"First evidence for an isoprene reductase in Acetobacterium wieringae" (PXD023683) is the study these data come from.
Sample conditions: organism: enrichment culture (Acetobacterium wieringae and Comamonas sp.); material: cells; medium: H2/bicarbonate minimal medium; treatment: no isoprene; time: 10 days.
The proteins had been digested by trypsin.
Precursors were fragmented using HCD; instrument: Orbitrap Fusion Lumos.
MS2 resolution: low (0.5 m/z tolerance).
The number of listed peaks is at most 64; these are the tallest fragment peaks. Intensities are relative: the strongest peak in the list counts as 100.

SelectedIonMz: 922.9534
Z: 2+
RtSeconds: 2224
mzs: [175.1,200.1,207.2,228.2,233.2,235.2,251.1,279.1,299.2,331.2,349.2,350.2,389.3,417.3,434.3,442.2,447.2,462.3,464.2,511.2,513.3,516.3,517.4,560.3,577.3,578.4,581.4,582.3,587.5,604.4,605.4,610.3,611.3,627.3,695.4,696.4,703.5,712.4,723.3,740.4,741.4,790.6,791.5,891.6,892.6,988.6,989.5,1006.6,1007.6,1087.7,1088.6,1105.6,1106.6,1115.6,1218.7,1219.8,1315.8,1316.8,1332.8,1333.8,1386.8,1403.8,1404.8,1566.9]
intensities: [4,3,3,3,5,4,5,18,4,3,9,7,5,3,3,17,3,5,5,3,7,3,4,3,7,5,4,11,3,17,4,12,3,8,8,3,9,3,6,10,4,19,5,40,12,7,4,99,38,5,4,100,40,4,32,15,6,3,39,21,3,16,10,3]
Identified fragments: 175.1 is y1, 251.1 is a2, 279.1 is b2, 389.3 is y3, 442.2 is b3, 513.3 is b4, 517.4 is y4, 587.5 is y5-NH3, 604.4 is y5, 605.4 is y5 iso1, 610.3 is b5-NH3, 611.3 is b5-NH3 iso1, 627.3 is b5, 703.5 is y6, 712.4 is a6, 723.3 is b6-NH3, 740.4 is b6, 741.4 is b6 iso1, 790.6 is y7, 791.5 is y7 iso1, 891.6 is y8, 892.6 is y8 iso1, 988.6 is y9-H2O, 1006.6 is y9, 1007.6 is y9 iso1, 1087.7 is y10-H2O, 1105.6 is y10, 1106.6 is y10 iso1, 1218.7 is y11, 1219.8 is y11 iso1, 1315.8 is y12-NH3, 1316.8 is y12-NH3 iso1, 1332.8 is y12, 1333.8 is y12 iso1, 1386.8 is y13-NH3, 1403.8 is y13, 1404.8 is y13 iso1, 1566.9 is y14
First choice: YDYANLVDTSVSQTLR, near certain, 99%
Chemical formula: C80H125N21O29; Calculated monoisotopic mass: 1843.8952 Da; Precursor error: -1.6 ppm; Explained intensity: 85%; Precursor neutral mass: 1843.892 Da; Order not shown by the fragments: Y1-D2, T14-L15